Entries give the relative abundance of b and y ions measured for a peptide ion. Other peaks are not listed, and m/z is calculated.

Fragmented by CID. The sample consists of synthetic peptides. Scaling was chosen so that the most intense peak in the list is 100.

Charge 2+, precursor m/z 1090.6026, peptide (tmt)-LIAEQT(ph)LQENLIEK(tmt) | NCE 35
> 343.254/25 = b1+
> 376.276/81 = y1+
> 456.338/41 = b2+
> 505.318/50 = y2+
> 527.375/50 = b3+
> 551.819/3 = y7++
> 608.361/6 = y8++
> 618.402/34 = y3+
> 656.418/56 = b4+
> 731.486/37 = y4+
> 784.477/59 = b5+
> 827.419/28 = y11++
> 845.529/66 = y5+
> 919.479/25 = y13++
> 965.491/72 = b6+
> 974.572/91 = y6+
> 1078.575/16 = b7+
> 1102.631/41 = y7+
> 1206.633/28 = b8+
> 1215.715/100 = y8+
> 1335.676/19 = b9+
> 1396.729/16 = y9+
> 1449.719/9 = b10+
> 1524.787/6 = y10+
> 1562.803/16 = b11+
> 1675.887/25 = b12+
> 1724.867/22 = y12+
> 1804.930/25 = b13+
> 1837.951/12 = y13+

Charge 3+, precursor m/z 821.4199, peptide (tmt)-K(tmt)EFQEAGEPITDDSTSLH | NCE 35
> 269.161/1 = y2+
> 356.193/1 = y3+
> 358.739/2 = b2++
> 432.273/2 = b3++
> 496.302/4 = b4++
> 543.259/5 = y10++
> 544.273/7 = y5+
> 560.824/17 = b5++
> 587.428/3 = b1+
> 596.342/14 = b6++
> 624.853/15 = b7++
> 659.299/6 = y6+
> 689.374/100 = b8++
> 716.471/2 = b2+
> 737.901/9 = b9++
> 774.326/3 = y7+
> 794.443/31 = b10++
> 800.360/4 = y15++
> 844.967/5 = b11++
> 875.374/6 = y8+
> 902.480/22 = b12++
> 959.994/38 = b13++
> 988.458/2 = y9+
> 991.598/2 = b4+
> 1003.510/7 = b14++
> 1054.033/5 = b15++
> 1085.511/22 = y10+
> 1097.549/15 = b16++
> 1120.640/3 = b5+
> 1154.091/18 = b17++
> 1191.677/3 = b6+
> 1248.699/1 = b7+
> 1271.575/4 = y12+
> 1342.612/2 = y13+
> 1377.741/13 = b8+
> 1587.878/1 = b10+

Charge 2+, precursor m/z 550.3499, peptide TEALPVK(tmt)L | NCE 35
> 231.098/6 = b2+
> 302.135/24 = b3+
> 343.244/8 = y4++
> 399.786/4 = y5++
> 415.219/45 = b4+
> 435.305/4 = y6++
> 484.803/22 = b7++
> 489.360/4 = y2+
> 499.826/2 = y7++
> 512.271/4 = b5+
> 588.428/1 = y3+
> 611.340/3 = b6+
> 685.481/100 = y4+
> 798.565/3 = y5+
> 869.602/5 = y6+

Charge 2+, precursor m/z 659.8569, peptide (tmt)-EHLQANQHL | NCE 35
> 269.161/14 = y2+
> 359.213/6 = b1+
> 369.211/2 = b4++
> 397.219/1 = y3+
> 404.729/1 = b5++
> 461.751/7 = b6++
> 496.272/7 = b2+
> 511.262/6 = y4+
> 525.780/36 = b7++
> 582.299/12 = y5+
> 594.310/100 = b8++
> 609.356/12 = b3+
> 710.358/4 = y6+
> 737.414/18 = b4+
> 808.451/12 = b5+
> 823.442/4 = y7+
> 922.494/15 = b6+
> 960.501/5 = y8+
> 1050.553/43 = b7+

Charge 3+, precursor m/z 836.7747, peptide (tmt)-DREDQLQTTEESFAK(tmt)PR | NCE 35
> 272.172/14 = y2+
> 315.674/3 = b3++
> 345.197/14 = b1+
> 373.188/35 = b4++
> 424.271/11 = y5++
> 437.217/3 = b5++
> 467.787/62 = y6++
> 493.759/5 = b6++
> 501.298/8 = b2+
> 532.309/57 = y7++
> 557.788/24 = b7++
> 596.830/14 = y8++
> 608.312/16 = b8++
> 629.430/19 = y3+
> 630.341/16 = b3+
> 647.354/16 = y9++
> 658.836/14 = b9++
> 697.878/16 = y10++
> 700.467/57 = y4+
> 723.357/57 = b10++
> 745.368/100 = b4+
> 761.907/19 = y11++
> 787.878/59 = b11++
> 818.449/76 = y12++
> 847.535/16 = y5+
> 873.426/54 = b5+
> 882.478/78 = y13++
> 904.929/22 = b13++
> 934.567/32 = y6+
> 939.992/8 = y14++
> 940.447/24 = b14++
> 986.510/16 = b6+
> 1004.513/11 = y15++
> 1063.610/24 = y7+
> 1082.563/35 = y16++
> 1114.569/14 = b7+
> 1119.076/57 = b15++
> 1167.603/51 = b16++
> 1192.652/16 = y8+
> 1215.617/5 = b8+
> 1293.700/14 = y9+
> 1394.748/16 = y10+
> 1445.707/14 = b10+
> 1522.806/5 = y11+
> 1574.750/14 = b11+
> 1635.890/3 = y12+
> 1661.782/5 = b12+
> 1763.949/5 = y13+
> 1808.850/3 = b13+

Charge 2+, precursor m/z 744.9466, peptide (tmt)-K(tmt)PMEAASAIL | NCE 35
> 508.304/5 = b5++
> 543.823/12 = b6++
> 587.428/36 = b1+
> 622.857/100 = b8++
> 679.399/56 = b9++
> 902.465/1 = y9+
> 944.564/1 = b4+
> 1015.601/1 = b5+
> 1086.638/2 = b6+
> 1244.707/3 = b8+

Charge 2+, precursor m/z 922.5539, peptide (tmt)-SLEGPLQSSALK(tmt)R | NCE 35
> 317.202/18 = b1+
> 430.286/22 = b2+
> 509.814/2 = y7++
> 532.377/11 = y2+
> 559.329/76 = b3+
> 614.882/10 = y9++
> 616.350/21 = b4+
> 643.393/83 = y10++
> 645.461/8 = y3+
> 707.914/5 = y11++
> 713.403/4 = b5+
> 716.498/10 = y4+
> 764.456/18 = y12++
> 803.530/11 = y5+
> 826.487/16 = b6+
> 835.498/38 = b12++
> 890.562/52 = y6+
> 954.546/19 = b7+
> 1018.621/11 = y7+
> 1041.578/6 = b8+
> 1128.610/8 = b9+
> 1131.705/5 = y8+
> 1199.647/5 = b10+
> 1228.757/31 = y9+
> 1285.779/100 = y10+
> 1312.731/6 = b11+
> 1414.822/25 = y11+
> 1527.906/11 = y12+
> 1669.989/26 = b12+

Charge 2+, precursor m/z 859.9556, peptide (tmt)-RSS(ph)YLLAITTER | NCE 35
> 304.162/4 = y2+
> 386.271/22 = b1+
> 402.235/3 = y7++
> 405.209/5 = y3+
> 458.777/4 = y8++
> 473.303/12 = b2+
> 506.257/28 = y4+
> 515.270/5 = b6++
> 540.308/2 = y9++
> 550.789/7 = b7++
> 607.331/8 = b8++
> 619.341/23 = y5+
> 623.808/10 = y10++
> 640.302/2 = b3+
> 657.855/4 = b9++
> 667.324/5 = y11++
> 690.378/49 = y6+
> 772.900/25 = b11++
> 803.462/100 = y7+
> 916.449/39 = b5+
> 1029.533/30 = b6+
> 1079.609/57 = y9+
> 1100.570/16 = b7+
> 1213.654/24 = b8+
> 1246.608/7 = y10+
> 1314.702/1 = b9+
> 1333.640/9 = y11+
> 1544.792/17 = b11+

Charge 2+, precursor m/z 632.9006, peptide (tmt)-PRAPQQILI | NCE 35
> 245.186/3 = y2+
> 390.240/2 = b5++
> 454.269/27 = b6++
> 483.324/2 = b2+
> 510.811/100 = b7++
> 554.361/5 = b3+
> 567.353/67 = b8++
> 711.440/2 = y6+
> 779.473/4 = b5+
> 907.531/8 = b6+
> 1020.615/10 = b7+

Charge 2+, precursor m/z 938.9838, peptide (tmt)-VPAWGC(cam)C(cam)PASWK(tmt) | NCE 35
> 329.239/27 = b1+
> 376.276/13 = y1+
> 426.291/1 = b2+
> 497.328/7 = b3+
> 562.355/13 = y2+
> 649.387/15 = y3+
> 683.408/9 = b4+
> 690.823/13 = y9++
> 720.424/4 = y4+
> 740.429/4 = b5+
> 774.868/71 = y11++
> 817.477/50 = y5+
> 900.460/9 = b6+
> 977.508/18 = y6+
> 1060.491/8 = b7+
> 1137.538/10 = y7+
> 1194.560/36 = y8+
> 1228.580/5 = b9+
> 1315.612/6 = b10+
> 1380.639/11 = y9+
> 1451.676/3 = y10+
> 1501.692/4 = b11+
> 1548.729/100 = y11+

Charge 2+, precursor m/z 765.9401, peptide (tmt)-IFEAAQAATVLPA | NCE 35
> 300.192/37 = y3+
> 500.308/5 = y5+
> 642.382/5 = y7+
> 889.498/5 = b6+
> 960.535/5 = b7+
> 1031.572/16 = b8+
> 1132.620/5 = b9+
> 1231.688/53 = b10+
> 1344.772/100 = b11+

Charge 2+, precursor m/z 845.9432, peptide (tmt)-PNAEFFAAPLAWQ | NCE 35
> 333.156/11 = y2+
> 404.193/3 = y3+
> 614.330/76 = y5+
> 641.346/3 = b4+
> 685.367/26 = y6+
> 756.404/7 = y7+
> 788.414/11 = b5+
> 903.472/7 = y8+
> 935.482/9 = b6+
> 1006.520/26 = b7+
> 1050.541/3 = y9+
> 1077.557/100 = b8+
> 1287.693/10 = b10+
> 1358.731/33 = b11+
> 1544.810/4 = b12+

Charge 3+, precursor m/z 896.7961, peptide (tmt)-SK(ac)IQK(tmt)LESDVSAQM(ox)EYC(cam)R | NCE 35
> 317.202/2 = b1+
> 335.150/1 = y2+
> 487.308/8 = b2+
> 498.213/10 = y3+
> 530.713/1 = y8++
> 543.358/15 = b5++
> 599.900/16 = b6++
> 600.392/13 = b3+
> 627.255/5 = y4+
> 664.421/52 = b7++
> 707.937/11 = b8++
> 728.450/6 = b4+
> 745.798/8 = y12++
> 765.451/100 = b9++
> 774.291/4 = y5+
> 802.340/4 = y13++
> 814.985/38 = b10++
> 858.501/26 = b11++
> 902.349/4 = y6+
> 958.049/13 = b13++
> 973.387/5 = y7+
> 980.969/2 = y14++
> 1031.566/4 = b14++
> 1044.998/3 = y15++
> 1060.419/12 = y8+
> 1085.708/2 = b5+
> 1096.088/30 = b15++
> 1101.540/5 = y16++
> 1159.487/23 = y9+
> 1177.619/5 = b16++
> 1186.593/3 = y17++
> 1198.792/7 = b6+
> 1257.635/14 = b17++
> 1274.514/3 = y10+
> 1327.835/2 = b7+
> 1361.546/8 = y11+
> 1414.867/2 = b8+
> 1490.589/3 = y12+
> 1529.894/1 = b9+
> 1603.673/2 = y13+